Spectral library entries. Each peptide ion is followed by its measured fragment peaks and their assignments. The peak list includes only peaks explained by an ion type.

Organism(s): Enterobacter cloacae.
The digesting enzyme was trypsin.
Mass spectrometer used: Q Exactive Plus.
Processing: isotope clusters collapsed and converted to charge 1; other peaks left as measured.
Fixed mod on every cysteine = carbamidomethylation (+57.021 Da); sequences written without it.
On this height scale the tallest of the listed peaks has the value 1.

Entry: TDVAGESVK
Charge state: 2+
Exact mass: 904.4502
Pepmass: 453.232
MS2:
1) 101.07 <0.03> (int AG-CO)
2) 102.06 <0.06> (immonium E)
3) 129.07 <0.12> (int AG)
4) 129.10 <0.18> (y1-H2O)
5) 130.09 <0.06> (y1-NH3)
6) 143.12 <0.04> (int VA-CO)
7) 147.11 <0.10> (y1)
8) 169.10 <0.02> (int SV-H2O)
9) 171.11 <0.04> (int VA)
10) 187.07 <0.06> (int GE)
11) 187.11 <0.05> (int SV)
12) 189.09 <0.32> (a2)
13) 199.07 <0.04> (b2-H2O)
14) 215.10 <0.02> (int DV)
15) 217.08 <0.67> (b2)
16) 246.18 <0.03> (y2)
17) 274.10 <0.02> (int GES)
18) 286.14 <0.03> (int DVA)
19) 298.14 <0.03> (b3-H2O)
20) 316.15 <0.14> (b3)
21) 333.21 <0.12> (y3)
22) 345.14 <0.02> (int AGES)
23) 369.18 <0.02> (b4-H2O)
24) 426.20 <0.06> (b5-H2O)
25) 462.25 <0.02> (y4)
26) 519.28 <0.45> (y5)
27) 572.31 <0.02> (y6-H2O)
28) 590.32 <1.00> (y6)
29) 689.38 <0.84> (y7)
30) 804.41 <0.30> (y8)
Certainty: confident, 99%

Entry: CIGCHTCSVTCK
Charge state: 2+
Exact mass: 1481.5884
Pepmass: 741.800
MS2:
1) 110.07 <0.05> (immonium H)
2) 129.10 <0.23> (y1-H2O)
3) 130.09 <0.13> (y1-NH3)
4) 133.04 <0.20> (a1)
5) 147.11 <0.22> (y1)
6) 246.13 <0.99> (a2)
7) 274.12 <0.22> (b2)
8) 289.13 <0.10> (y2-H2O)
9) 307.14 <0.57> (y2)
10) 331.14 <0.15> (b3)
11) 408.19 <0.48> (y3)
12) 456.17 <0.03> (int GCHT)
13) 463.18 <0.03> (a4)
14) 479.67 <0.03> (b8-H2O++)
15) 488.68 <0.03> (b8++)
16) 491.18 <0.03> (b4)
17) 576.73 <0.07> (y9++)
18) 594.29 <0.11> (y5)
19) 600.24 <0.07> (a5)
20) 628.23 <0.16> (b5)
21) 754.33 <0.36> (y6)
22) 855.37 <0.33> (y7)
23) 889.31 <0.03> (b7)
24) 958.34 <0.09> (b8-H2O)
25) 974.43 <0.03> (y8-H2O)
26) 976.34 <0.12> (b8)
27) 992.43 <0.55> (y8)
28) 1047.42 <0.05> (a9)
29) 1057.40 <0.19> (b9-H2O)
30) 1075.41 <0.17> (b9)
31) 1152.45 <0.07> (y9)
32) 1158.46 <0.18> (b10-H2O)
33) 1176.46 <0.12> (b10)
34) 1191.47 <0.10> (y10-H2O)
35) 1209.49 <1.00> (y10)
36) 1322.57 <0.22> (y11)
Certainty: confident, 99%

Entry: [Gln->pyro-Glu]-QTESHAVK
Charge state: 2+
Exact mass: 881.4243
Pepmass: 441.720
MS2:
1) 72.08 <0.09> (immonium V)
2) 74.06 <0.04> (immonium T)
3) 84.05 <0.06> (a1)
4) 84.08 <0.28> (immonium K-NH3)
5) 102.06 <0.35> (immonium E)
6) 110.07 <0.20> (immonium H)
7) 129.10 <0.37> (y1-H2O)
8) 130.09 <0.42> (y1-NH3)
9) 143.12 <0.02> (int AV-CO)
10) 147.11 <0.55> (y1)
11) 171.11 <0.01> (int AV)
12) 185.09 <0.17> (a2)
13) 189.09 <0.01> (int ES-CO)
14) 195.08 <0.05> (b2-H2O)
15) 197.10 <0.02> (int SH-CO)
16) 199.07 <0.02> (int ES-H2O)
17) 209.10 <0.05> (int HA)
18) 213.09 <0.11> (b2)
19) 217.08 <0.01> (int ES)
20) 225.10 <0.04> (int SH)
21) 227.64 <0.03> (y4++)
22) 228.17 <0.01> (y2-H2O)
23) 246.18 <0.14> (y2)
24) 296.14 <0.11> (int SHA)
25) 308.17 <0.03> (int HAV)
26) 317.22 <0.24> (y3)
27) 324.12 <0.04> (b3-H2O)
28) 335.68 <0.04> (y6++)
29) 342.13 <0.02> (b3)
30) 354.14 <0.01> (int ESH)
31) 395.20 <0.04> (int SHAV)
32) 425.18 <0.03> (int ESHA)
33) 429.16 <0.01> (b4)
34) 436.27 <0.01> (y4-H2O)
35) 454.28 <0.14> (y4)
36) 523.30 <0.01> (y5-H2O)
37) 538.23 <0.16> (a5)
38) 541.31 <0.33> (y5)
39) 548.21 <0.10> (b5-H2O)
40) 566.22 <0.34> (b5)
41) 609.26 <0.07> (a6)
42) 619.25 <0.06> (b6-H2O)
43) 637.26 <0.45> (b6)
44) 652.34 <0.19> (y6-H2O)
45) 670.35 <0.10> (y6)
46) 708.33 <0.04> (a7)
47) 718.31 <0.02> (b7-H2O)
48) 736.33 <0.17> (b7)
49) 771.40 <0.05> (y7)
50) 882.43 <1.00> (p)
Certainty: confident, 99%

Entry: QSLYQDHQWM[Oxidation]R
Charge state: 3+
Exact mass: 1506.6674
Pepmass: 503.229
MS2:
1) 110.07 <0.12> (immonium H)
2) 112.09 <0.03> (immonium R-NH3)
3) 136.08 <0.28> (immonium Y)
4) 157.11 <0.03> (y1-H2O)
5) 158.09 <0.10> (y1-NH3)
6) 159.09 <0.02> (immonium W)
7) 175.12 <1.00> (y1)
8) 188.10 <0.02> (a2)
9) 198.09 <0.04> (b2-H2O)
10) 199.07 <0.02> (b2-NH3)
11) 301.19 <0.09> (a3)
12) 311.17 <0.33> (b3-H2O)
13) 329.18 <0.15> (b3)
14) 444.24 <0.07> (y3-CH4SO)
15) 508.23 <0.04> (y3)
16) 572.30 <0.10> (y4-CH4SO)
17) 636.29 <0.08> (y4)
18) 709.36 <0.10> (y5-CH4SO)
19) 717.32 <0.07> (b6-H2O)
20) 773.35 <0.09> (y5)
21) 824.38 <0.06> (y6-CH4SO)
22) 888.38 <0.08> (y6)
23) 952.44 <0.02> (y7-CH4SO)
24) 998.42 <0.18> (y7-H2O)
25) 1016.44 <0.08> (y7)
26) 1115.51 <0.17> (y8-CH4SO)
27) 1161.48 <0.02> (y8-H2O)
28) 1179.50 <0.22> (y8)
29) 1228.58 <0.05> (y9-CH4SO)
30) 1315.62 <0.02> (y10-CH4SO)
Certainty: confident, 98%